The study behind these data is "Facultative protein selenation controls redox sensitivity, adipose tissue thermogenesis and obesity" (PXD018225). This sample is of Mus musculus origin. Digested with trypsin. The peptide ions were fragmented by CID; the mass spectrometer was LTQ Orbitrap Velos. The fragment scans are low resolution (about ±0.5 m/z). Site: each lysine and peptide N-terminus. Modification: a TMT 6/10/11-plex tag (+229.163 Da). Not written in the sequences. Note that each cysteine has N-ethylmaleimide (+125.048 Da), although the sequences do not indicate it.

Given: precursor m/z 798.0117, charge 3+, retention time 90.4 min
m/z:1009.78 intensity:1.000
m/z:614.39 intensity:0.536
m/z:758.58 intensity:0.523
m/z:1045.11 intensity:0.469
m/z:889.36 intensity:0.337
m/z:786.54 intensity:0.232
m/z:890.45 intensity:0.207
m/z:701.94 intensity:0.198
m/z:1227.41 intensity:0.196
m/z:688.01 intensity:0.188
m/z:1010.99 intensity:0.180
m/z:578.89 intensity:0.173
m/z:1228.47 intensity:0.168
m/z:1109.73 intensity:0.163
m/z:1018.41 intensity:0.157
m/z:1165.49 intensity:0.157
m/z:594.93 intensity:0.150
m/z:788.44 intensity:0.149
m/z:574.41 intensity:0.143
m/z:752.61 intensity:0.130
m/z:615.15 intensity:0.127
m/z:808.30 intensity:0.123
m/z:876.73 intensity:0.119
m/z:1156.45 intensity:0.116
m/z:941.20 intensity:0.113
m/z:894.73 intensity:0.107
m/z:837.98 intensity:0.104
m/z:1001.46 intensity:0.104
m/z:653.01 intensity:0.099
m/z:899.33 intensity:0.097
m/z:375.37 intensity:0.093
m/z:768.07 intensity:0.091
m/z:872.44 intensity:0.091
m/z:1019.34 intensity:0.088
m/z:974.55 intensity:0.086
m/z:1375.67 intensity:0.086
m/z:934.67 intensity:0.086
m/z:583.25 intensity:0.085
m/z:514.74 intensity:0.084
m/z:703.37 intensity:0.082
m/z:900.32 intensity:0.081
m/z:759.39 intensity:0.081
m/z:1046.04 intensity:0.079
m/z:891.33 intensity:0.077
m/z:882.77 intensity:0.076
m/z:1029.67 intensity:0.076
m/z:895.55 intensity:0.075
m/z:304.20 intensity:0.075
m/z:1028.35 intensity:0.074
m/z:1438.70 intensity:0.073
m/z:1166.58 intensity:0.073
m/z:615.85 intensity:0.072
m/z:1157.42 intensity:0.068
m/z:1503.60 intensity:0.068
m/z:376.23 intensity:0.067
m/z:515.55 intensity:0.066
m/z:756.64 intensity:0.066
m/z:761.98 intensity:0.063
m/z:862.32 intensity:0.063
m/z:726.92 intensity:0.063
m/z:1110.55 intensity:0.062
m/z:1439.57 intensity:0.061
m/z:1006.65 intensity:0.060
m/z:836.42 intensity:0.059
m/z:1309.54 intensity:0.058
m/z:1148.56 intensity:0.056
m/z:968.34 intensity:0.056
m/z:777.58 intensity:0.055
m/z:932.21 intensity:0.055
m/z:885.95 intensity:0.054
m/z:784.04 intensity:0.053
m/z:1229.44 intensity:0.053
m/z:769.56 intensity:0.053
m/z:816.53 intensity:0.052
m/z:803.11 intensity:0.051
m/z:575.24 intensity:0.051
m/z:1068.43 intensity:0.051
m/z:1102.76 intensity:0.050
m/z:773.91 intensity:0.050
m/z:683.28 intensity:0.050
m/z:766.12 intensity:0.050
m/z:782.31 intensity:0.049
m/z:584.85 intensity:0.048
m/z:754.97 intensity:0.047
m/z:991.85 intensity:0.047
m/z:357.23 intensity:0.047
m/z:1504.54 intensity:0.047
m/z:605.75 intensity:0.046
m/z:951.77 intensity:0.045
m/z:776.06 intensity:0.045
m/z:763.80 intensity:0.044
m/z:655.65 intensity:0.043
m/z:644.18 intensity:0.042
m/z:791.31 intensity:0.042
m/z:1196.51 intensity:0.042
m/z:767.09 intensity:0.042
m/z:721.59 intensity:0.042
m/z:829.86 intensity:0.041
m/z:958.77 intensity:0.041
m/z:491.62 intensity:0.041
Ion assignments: y2 304.20; y7 889.36; y8 1018.41; y9 1165.49; y9^2+ 583.25; y15^2+ 934.67; b5 899.33; b6 1028.35; b6^2+ 514.74; b7 1156.45; b7^2+ 578.89; b8 1227.41; b8^2+ 614.39; b9^2+ 688.01; b10 1503.60; b10^2+ 752.61; b14^2+ 1009.78; b15^2+ 1045.11; b16^2+ 1109.73; y3-H2O 357.23; y7-NH3 872.44; y5 or y9-H2O^2+ 574.41; y7 isotope 890.45; y8 isotope 1019.34; b7 isotope 1157.42; y9 isotope 1166.58; b8 isotope 1228.47; b10 isotope 1504.54
Peptide: YMEDMEQAFESCQAAER - near certain
Mods: only the fixed ones
Calculated mass: 2391.0020 Da
Precursor mass error: +4.7 ppm
Intensity explained: 47%
Bonds covered: 10 of 16
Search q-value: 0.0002
From protein: Protein kinase C and casein kinase II substrate protein 3 (Pacsin3, Q99JB8)
Protein positions: 220-236
Organism: Mus musculus
Measured neutral mass: 2391.013 Da
Stretches of unproven order: Y1-M2, E3-M5, S11-A14